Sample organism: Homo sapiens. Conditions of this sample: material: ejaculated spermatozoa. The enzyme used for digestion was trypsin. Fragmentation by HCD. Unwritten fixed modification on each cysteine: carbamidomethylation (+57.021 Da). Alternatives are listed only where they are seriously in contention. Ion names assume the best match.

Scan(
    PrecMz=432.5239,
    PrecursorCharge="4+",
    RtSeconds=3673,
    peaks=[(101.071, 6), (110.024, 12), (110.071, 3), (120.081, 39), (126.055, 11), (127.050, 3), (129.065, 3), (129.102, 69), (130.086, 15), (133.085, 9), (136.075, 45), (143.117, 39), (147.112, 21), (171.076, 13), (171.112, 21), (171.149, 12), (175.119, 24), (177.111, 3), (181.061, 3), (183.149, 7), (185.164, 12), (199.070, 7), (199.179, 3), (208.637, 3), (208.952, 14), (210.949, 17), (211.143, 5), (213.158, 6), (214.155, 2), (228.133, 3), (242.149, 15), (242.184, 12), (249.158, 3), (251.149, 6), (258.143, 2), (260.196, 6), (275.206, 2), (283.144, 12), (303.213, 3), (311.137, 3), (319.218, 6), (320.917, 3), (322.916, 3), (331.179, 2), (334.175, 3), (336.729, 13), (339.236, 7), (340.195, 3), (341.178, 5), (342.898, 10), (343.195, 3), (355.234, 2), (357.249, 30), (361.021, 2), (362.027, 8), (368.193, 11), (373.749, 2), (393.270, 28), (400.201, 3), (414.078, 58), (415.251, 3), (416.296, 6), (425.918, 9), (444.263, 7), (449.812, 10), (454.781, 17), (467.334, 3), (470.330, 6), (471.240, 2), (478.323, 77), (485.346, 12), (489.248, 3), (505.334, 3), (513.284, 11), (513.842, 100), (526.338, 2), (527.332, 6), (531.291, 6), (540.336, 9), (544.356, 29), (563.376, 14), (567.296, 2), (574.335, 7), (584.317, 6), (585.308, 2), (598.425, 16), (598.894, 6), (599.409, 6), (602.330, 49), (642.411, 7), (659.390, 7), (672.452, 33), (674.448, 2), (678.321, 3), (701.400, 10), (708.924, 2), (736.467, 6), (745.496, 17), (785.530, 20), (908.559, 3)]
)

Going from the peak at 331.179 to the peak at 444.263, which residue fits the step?
The spacing comes out at 113.084. That corresponds to leucine or isoleucine (L/I), residue mass 113.084.

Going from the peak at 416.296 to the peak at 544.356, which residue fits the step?
The distance between the peaks is 128.060, which fits the residue mass of glutamine (Q), 128.059.

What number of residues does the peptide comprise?
It contains 16 residues.

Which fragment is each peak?
immonium Q = 101.071; y1 = 175.119; int VAG = 228.133; int AVA = 242.149; int SAV = 258.143; y2 = 303.213; y8³⁺ = 319.218; b3 = 331.179; y5²⁺ = 336.729; y9³⁺ = 342.898; int AISA = 343.195; int AGIL = 355.234; y6²⁺ = 393.270; y3 = 416.296; b4 = 444.263; y7²⁺ = 449.812; y8²⁺ = 478.323; b5-H2O = 513.284; y9²⁺ = 513.842; y4-NH3 = 527.332; b5 = 531.291; y4 = 544.356; y10²⁺ = 563.376; a6 = 574.335; b6-H2O = 584.317; b6-NH3 = 585.308; y11²⁺ = 598.894; b6 = 602.330; y12²⁺ = 642.411; y5 = 672.452; b7 = 701.400; y6 = 785.530

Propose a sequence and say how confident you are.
{"KMAISAVAGILKQLKR": "secure, 99%"}

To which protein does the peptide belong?
Proteasome activator complex subunit 4 (PSME4, Q14997), residues 1202 to 1217.

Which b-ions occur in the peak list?
b3, b4, b5, b6 and b7.